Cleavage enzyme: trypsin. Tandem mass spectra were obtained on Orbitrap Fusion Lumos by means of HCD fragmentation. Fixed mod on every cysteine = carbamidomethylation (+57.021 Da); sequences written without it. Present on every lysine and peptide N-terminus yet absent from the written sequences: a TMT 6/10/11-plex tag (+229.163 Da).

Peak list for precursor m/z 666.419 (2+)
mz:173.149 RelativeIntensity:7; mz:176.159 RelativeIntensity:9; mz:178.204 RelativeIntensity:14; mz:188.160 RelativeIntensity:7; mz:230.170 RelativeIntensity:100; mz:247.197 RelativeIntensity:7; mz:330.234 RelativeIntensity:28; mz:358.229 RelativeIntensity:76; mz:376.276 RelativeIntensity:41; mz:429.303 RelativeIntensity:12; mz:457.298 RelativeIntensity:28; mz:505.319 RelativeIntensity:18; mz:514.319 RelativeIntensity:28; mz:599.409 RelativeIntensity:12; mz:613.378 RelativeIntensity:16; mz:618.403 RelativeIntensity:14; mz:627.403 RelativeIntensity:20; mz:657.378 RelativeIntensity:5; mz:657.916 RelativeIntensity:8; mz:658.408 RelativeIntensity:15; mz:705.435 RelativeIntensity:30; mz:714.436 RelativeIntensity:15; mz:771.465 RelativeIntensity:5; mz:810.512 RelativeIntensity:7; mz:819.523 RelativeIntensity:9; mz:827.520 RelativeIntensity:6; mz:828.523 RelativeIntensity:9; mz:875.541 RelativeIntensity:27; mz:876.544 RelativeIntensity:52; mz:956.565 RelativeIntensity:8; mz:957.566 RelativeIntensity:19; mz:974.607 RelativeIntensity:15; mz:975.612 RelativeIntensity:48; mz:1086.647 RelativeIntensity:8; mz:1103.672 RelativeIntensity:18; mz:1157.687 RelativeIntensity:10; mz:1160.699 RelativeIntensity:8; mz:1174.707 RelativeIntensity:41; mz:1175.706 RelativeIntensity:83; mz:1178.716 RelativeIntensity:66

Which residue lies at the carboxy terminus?
K, that is, lysine.

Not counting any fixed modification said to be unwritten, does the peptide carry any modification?
Nope.

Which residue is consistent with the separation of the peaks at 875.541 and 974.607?
Peak-to-peak difference 99.066; matches valine (V), residue mass 99.068.

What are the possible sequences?
  QVGISLEK | almost certain

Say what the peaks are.
376.28,y1
505.32,y2
618.40,y3
705.44,y4
875.54,y6
974.61,y7
358.23,b1
457.30,b2
514.32,b3
627.40,b4
714.44,b5
827.52,b6
956.57,b7
330.23,a1
429.30,a2
599.41,a4
230.17,tag ion

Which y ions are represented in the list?
y1, y2, y3, y4, y6 and y7.

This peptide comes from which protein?
Glucokinase regulatory protein (Gckr, Q91X44), residues 319 to 326.